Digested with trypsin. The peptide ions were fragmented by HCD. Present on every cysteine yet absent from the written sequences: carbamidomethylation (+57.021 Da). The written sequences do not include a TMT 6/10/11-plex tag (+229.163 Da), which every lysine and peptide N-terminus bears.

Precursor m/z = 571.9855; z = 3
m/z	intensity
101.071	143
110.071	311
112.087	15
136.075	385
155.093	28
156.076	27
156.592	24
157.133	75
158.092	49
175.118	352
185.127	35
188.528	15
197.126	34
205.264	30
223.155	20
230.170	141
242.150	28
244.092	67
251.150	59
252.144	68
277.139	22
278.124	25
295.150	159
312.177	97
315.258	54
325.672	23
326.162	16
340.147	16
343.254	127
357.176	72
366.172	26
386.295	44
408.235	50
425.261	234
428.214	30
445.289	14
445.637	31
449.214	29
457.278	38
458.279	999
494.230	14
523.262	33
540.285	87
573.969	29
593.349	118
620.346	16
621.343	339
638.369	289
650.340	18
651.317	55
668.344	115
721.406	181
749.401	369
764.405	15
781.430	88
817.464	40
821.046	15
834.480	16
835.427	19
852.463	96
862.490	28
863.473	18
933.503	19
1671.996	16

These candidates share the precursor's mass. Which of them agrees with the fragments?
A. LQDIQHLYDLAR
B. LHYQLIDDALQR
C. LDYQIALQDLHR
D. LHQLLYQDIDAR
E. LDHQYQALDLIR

Candidate C.

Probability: 0.99
Explained peaks: 458.279 (b2); 136.075 (imm. Y); 749.401 (b4); 175.118 (y1); 621.343 (b3); 110.071 (imm. H); 425.261 (y3); 721.406 (a4); 295.150 (y2-NH3); 101.071 (imm. Q); 230.170 (whole tag); 343.254 (b1); 593.349 (a3); 668.344 (y5); 312.177 (y2); 852.463 (y7); 781.430 (y6); 540.285 (y4); 157.133 (internal IA-CO); 357.176 (internal LQD); 244.092 (internal QD); 251.150 (internal LH); 651.317 (y5-NH3); 315.258 (a1); 408.235 (y3-NH3); 158.092 (y1-NH3); 185.127 (internal IA); 523.262 (y4-NH3); 428.214 (internal ALQD); 242.150 (internal QI); 862.490 (b5); 366.172 (internal DLH); 156.592 (y2^2); 325.672 (y5-H2O^2); 223.155 (internal LH-CO); 650.340 (y5-H2O); 326.162 (y5-NH3^2); 834.480 (a5); 112.087 (imm. R-NH3); 764.405 (y6-NH3); 494.230 (internal QDLH)